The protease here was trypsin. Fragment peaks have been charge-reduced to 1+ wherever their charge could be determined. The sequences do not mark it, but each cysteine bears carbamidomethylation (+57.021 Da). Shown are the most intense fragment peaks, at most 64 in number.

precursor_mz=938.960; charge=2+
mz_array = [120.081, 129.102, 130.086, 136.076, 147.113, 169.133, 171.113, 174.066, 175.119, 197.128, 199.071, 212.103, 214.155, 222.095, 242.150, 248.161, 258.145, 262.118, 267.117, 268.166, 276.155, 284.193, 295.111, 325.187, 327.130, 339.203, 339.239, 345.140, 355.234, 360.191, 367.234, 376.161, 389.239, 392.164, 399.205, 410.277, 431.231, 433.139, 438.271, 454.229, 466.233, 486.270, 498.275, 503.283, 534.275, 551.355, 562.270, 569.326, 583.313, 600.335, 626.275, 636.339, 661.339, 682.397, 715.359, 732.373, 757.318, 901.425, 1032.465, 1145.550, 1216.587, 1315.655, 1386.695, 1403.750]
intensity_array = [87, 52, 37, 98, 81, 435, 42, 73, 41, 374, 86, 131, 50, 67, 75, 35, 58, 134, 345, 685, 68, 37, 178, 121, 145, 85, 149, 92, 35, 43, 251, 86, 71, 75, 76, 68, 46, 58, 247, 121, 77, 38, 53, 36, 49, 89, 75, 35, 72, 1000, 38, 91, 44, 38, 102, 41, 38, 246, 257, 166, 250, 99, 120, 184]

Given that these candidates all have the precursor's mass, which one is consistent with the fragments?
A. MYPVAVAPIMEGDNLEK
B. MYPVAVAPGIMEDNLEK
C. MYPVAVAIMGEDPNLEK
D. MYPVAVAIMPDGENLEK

MYPVAVAIMGEDPNLEK, option C.

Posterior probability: 99%
Fragment matches: y1-H2O at 129.102, y1-NH3 at 130.086, immonium Y at 136.076, y1 at 147.113, int. PV-CO at 169.133, int. VA at 171.113, int. PV at 197.128, int. PN at 212.103, int. AVA at 242.150, y2-H2O at 258.145, a2 at 267.117, int. PVA at 268.166, y2 at 276.155, b2 at 295.111, int. PNL at 325.187, int. DPN at 327.130, int. AVAI at 355.234, int. YPV at 360.191, int. PVAV at 367.234, y3 at 389.239, b3 at 392.164, int. YPVA at 431.231, int. MGED at 433.139, int. PVAVA at 438.271, int. PNLE at 454.229, y4 at 503.283, a5 at 534.275, int. PVAVAI at 551.355, b5 at 562.270, y5-NH3 at 583.313, y5 at 600.335, b6 at 661.339, y6 at 715.359, b7 at 732.373, y8 at 901.425, y9 at 1032.465, y10 at 1145.550, y11 at 1216.587, y12 at 1315.655, y13 at 1386.695